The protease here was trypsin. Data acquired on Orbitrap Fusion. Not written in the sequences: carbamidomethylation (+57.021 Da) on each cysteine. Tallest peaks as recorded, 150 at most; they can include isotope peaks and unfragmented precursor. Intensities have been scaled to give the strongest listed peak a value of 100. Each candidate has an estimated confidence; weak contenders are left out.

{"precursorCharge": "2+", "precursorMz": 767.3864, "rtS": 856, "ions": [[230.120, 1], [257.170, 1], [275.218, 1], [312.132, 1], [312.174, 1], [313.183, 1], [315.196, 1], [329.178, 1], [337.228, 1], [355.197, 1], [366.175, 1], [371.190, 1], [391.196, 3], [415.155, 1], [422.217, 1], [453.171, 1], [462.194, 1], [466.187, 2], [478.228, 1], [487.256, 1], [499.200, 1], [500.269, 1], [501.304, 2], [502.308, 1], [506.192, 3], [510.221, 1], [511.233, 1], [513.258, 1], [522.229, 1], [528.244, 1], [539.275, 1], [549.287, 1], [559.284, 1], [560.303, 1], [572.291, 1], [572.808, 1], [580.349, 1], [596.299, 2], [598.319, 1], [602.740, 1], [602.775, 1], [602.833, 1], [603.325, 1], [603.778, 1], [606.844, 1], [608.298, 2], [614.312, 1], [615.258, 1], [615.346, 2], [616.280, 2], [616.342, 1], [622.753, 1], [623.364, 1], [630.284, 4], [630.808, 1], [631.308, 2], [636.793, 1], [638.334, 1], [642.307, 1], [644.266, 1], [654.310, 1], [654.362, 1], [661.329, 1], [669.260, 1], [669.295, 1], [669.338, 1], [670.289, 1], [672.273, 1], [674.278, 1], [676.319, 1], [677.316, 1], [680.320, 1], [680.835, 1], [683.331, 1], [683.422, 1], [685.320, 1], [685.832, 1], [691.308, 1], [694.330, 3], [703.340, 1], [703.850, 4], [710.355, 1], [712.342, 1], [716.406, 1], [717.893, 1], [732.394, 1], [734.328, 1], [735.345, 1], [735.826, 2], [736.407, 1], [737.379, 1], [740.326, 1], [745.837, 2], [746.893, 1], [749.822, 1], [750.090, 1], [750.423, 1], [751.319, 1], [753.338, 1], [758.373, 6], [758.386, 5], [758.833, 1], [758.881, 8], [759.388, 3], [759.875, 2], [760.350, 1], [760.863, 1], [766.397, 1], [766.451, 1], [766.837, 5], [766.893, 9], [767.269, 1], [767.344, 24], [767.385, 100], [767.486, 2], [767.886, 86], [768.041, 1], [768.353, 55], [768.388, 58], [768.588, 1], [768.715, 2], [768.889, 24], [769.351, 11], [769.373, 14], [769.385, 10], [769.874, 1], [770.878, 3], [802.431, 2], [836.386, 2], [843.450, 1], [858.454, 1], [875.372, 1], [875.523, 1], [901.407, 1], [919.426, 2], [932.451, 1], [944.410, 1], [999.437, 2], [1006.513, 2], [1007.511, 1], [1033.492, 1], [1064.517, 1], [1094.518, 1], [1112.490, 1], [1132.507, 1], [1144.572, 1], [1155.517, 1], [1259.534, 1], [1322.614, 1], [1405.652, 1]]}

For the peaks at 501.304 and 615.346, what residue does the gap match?
The two peaks differ by 114.042; this matches asparagine (N), residue mass 114.043.

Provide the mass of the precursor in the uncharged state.
It comes to 1532.758 Da, via (m/z − 1.00728) × 2.

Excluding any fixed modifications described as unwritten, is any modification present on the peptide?
No reportable modification.

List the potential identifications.
#1 KFDHYLDNPEKK [very high, 99%]

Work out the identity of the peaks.
int. PEK: 355.197
b3: 391.196
y4: 501.304
y4 isotope: 502.308
b4-NH3: 511.233
b4: 528.244
y9++: 572.291
y5-NH3: 598.319
y5: 615.346
b10++: 630.284
b5-NH3: 674.278
b11-H2O++: 685.320
b11-NH3++: 685.832
b5: 691.308
b11++: 694.330
y11++: 703.340
p-H2O++: 758.386
p-NH3++: 758.881
p-NH3++ isotope: 759.388
p++: 767.385
p++ isotope: 767.886
p++ 2nd isotope: 768.388
p++ 3rd isotope: 768.889
y7: 843.450
b7-H2O: 901.407
b7: 919.426
y8: 1006.513
y8 isotope: 1007.511
b8: 1033.492
b9-H2O: 1112.490
y11: 1405.652

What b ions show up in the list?
b3, b4, b5, b7, b8, b10 and b11.

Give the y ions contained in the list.
y4, y5, y7, y8, y9 and y11.

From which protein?
Glycosyl transferase family 2 (BB050_00139, A0AAC9GGC1, Flavobacterium anhuiense), residues 122 to 133.

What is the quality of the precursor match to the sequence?
Compared with the calculated m/z (767.3884), the error amounts to -2.7 ppm.